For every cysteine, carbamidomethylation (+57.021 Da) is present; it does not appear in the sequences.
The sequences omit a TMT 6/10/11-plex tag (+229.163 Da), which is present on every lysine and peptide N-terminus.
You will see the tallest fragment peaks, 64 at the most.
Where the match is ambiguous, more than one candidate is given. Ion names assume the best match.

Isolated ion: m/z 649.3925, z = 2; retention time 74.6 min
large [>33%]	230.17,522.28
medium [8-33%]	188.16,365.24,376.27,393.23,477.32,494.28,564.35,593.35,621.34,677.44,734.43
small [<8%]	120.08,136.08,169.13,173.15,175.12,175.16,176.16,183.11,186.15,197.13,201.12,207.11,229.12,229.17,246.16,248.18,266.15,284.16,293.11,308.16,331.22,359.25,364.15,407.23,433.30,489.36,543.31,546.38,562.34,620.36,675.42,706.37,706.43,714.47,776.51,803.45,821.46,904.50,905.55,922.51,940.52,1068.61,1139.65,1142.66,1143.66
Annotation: y1 376.27; y2 477.32; y3 564.35; y4 677.44; y5 776.51; y6 905.55; b1 393.23; b2 522.28; b3 621.34; b4 734.43; b5 821.46; b6 922.51; y1-NH3 359.25; b5-H2O 803.45; b6-H2O 904.50; a1 365.24; a2 494.28; a3 593.35; a4 706.43; int(LS-H2O) 183.11; int(LS) 201.12; int(EV) 229.12; immonium Y 136.08; cleaved tag 230.17
Sequence: YEVLSTK, probability 0.99
PTMs: only the fixed ones | Theoretical neutral mass: 1296.7695 Da | Mass error: +0.7 ppm | Backbone bonds with an ion: 6 of 6 | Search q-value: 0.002

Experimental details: Digestion was done with trypsin. Spectra were recorded on Q Exactive using HCD fragmentation.